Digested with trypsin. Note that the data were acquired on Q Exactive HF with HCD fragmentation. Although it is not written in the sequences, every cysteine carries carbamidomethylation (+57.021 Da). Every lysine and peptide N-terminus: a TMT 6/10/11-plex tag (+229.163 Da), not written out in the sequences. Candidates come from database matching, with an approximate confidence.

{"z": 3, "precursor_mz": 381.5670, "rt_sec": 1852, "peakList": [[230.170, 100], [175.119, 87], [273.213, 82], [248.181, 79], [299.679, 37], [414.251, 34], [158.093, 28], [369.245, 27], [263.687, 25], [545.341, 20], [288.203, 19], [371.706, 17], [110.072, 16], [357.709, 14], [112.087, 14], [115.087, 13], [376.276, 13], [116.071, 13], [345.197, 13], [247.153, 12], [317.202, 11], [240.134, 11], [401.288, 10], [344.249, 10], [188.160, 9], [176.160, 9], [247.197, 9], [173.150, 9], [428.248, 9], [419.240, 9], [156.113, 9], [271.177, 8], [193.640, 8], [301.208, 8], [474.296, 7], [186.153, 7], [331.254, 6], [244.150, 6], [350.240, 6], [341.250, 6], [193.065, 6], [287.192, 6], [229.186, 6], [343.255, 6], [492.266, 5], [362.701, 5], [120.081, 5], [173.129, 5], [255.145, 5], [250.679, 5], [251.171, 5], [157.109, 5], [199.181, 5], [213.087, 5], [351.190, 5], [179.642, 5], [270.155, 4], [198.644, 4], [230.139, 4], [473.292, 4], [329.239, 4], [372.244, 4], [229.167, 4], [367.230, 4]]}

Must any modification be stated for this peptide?
No.

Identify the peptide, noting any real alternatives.
  RPDGSLIR	0.99

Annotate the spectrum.
imm(R-NH3): 112.087
y1-H2O: 157.109
y1-NH3: 158.093
y1: 175.119
b1++: 193.640
tag ion: 230.170
y2-NH3: 271.177
y2: 288.203
b3++: 299.679
b5-H2O++: 362.701
b5++: 371.706
y3: 401.288
b6-H2O++: 419.240
b6++: 428.248
y5: 545.341

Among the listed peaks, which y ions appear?
y1, y2, y3 and y5.

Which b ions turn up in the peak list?
b1, b3, b5 and b6.